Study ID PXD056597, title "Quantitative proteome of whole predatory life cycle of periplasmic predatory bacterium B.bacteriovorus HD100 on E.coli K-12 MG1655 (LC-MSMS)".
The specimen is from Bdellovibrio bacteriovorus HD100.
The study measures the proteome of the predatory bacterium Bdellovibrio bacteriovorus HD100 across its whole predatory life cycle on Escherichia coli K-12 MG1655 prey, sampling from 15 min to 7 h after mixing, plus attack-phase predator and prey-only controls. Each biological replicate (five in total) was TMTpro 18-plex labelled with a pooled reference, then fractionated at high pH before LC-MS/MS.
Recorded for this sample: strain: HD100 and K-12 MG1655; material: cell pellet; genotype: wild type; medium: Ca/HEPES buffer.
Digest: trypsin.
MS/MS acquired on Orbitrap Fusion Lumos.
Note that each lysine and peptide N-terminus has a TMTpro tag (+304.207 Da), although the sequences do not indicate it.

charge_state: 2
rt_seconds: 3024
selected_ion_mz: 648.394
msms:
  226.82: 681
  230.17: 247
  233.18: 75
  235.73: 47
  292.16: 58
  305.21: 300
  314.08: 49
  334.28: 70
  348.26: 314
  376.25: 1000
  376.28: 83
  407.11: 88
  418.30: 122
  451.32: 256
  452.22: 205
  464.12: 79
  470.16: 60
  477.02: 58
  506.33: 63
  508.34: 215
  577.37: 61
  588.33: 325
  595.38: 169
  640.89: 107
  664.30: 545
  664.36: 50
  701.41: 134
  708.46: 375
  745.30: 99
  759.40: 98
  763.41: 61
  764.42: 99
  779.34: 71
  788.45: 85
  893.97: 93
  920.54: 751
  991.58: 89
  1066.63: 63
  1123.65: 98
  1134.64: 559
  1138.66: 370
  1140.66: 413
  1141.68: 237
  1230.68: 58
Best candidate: APDLSGK, probability 0.98
Mods: only the fixed ones | Formula: C45[13C]14H100N10[15N]4O17 | Monoisotopic mass: 1294.7742 Da | Explained intensity: 43% | Organism: Bdellovibrio bacteriovorus | Precursor neutral mass: 1294.773 Da | Order not fixed by the main ion series: P2-D3
Explained peaks: 305.21: intact tag, 348.26: a1+, 376.25: b1+, 451.32: y1+, 508.34: y2+, 588.33: b3+, 595.38: y3+, 701.41: b4+, 708.46: y4+, 788.45: b5+, 920.54: y6+